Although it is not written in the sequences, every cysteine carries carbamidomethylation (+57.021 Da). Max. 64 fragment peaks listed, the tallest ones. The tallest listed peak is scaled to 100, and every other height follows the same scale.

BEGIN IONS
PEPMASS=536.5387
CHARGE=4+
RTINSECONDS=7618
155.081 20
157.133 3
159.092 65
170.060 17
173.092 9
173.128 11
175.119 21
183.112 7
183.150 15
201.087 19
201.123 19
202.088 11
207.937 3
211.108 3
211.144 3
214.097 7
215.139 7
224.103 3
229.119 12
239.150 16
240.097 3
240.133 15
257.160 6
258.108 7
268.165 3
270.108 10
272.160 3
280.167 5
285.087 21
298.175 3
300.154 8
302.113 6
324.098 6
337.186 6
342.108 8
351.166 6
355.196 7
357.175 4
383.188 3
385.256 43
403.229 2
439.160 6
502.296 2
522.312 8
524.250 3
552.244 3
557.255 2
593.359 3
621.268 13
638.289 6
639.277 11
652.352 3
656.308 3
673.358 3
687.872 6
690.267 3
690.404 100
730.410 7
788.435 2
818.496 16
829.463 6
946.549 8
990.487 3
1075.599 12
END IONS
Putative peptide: WDGPLSLAEVEQKPAHPLR
Match confidence: near certain
Alternatives: none found
Elemental formula: C97H151N27O28; Error: +1.6 ppm; Explained intensity: 72%; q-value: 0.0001; Measured neutral mass: 2142.126 Da; Stretches of unproven order: W1-D2, G3-S6, E9-V10, P17-L18
Peak assignments:
ion	m/z
internal GP	155.081
W immonium	159.092
internal AE-CO	173.092
internal LS-CO	173.128
y1	175.119
internal LS-H2O	183.112
internal PL-CO	183.150
internal AE	201.087
internal LS	201.123
internal EV-H2O	211.108
internal PL	211.144
internal EV	229.119
internal EQ-H2O	240.097
internal QK	257.160
internal EQ	258.108
internal GPL	268.165
internal DGP	270.108
internal SLA	272.160
internal PLS-H2O	280.167
internal PLS	298.175
internal AEV	300.154
b2	302.113
y6-NH3^2	337.186
internal GPLS	355.196
internal VEQ	357.175
y3	385.256
y4	522.312
y5	593.359
b6-H2O	638.289
y11^2	652.352
b6	656.308
y12^2	687.872
y6	690.404
y7	818.496
y8	946.549
y9	1075.599

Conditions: Sample: Taeniopygia guttata. The sample: run type: fraction series; extract: RIPA buffer protein extract, SDS-PAGE in-gel tryptic digest. The protease here was trypsin. Instrument: Q Exactive (fragmentation by HCD).